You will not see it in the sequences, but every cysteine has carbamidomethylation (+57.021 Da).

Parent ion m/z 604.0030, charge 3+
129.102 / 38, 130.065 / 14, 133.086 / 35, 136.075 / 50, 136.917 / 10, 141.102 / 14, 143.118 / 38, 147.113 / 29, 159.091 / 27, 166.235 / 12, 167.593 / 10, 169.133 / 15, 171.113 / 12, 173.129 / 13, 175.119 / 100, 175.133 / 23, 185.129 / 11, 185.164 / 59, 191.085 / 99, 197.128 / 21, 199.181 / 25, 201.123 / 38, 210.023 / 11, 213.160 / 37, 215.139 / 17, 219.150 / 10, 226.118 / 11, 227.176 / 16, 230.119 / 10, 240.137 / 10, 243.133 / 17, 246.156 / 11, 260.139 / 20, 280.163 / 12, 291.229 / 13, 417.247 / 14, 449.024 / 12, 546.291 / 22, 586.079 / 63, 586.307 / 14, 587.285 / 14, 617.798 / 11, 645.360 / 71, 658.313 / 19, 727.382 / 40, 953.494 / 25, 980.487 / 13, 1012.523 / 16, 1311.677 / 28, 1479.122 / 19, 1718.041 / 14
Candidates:
#1 VPVPTGSVTDLVVELER (0.90)
Mods: none
Formula: C80H136N20O27
Calculated monoisotopic mass: 1808.9884 Da
Mass error: -0.7 ppm
Bonds covered: 6 of 16
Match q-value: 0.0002
Protein match: Glyceraldehyde-3-phosphate dehydrogenase 2 (gap2, A0ABY3Z951)
Residues the ladder does not order: V1-P2, V3-D10, L11-V12, L15-E16
Assignments: 169.133 a2; 175.119 y1; 197.128 b2; 417.247 y3; 546.291 y4; 645.360 y5; 953.494 b10

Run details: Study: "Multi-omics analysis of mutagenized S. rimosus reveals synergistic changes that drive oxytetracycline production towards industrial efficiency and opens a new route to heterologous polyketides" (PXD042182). This sample is of Streptomyces rimosus subsp. rimosus origin. Conditions of this sample: material: cells. Digestion of the proteins employed trypsin. These spectra were measured on Q Exactive HF. Processing: isotope clusters collapsed and converted to charge 1; other peaks left as measured.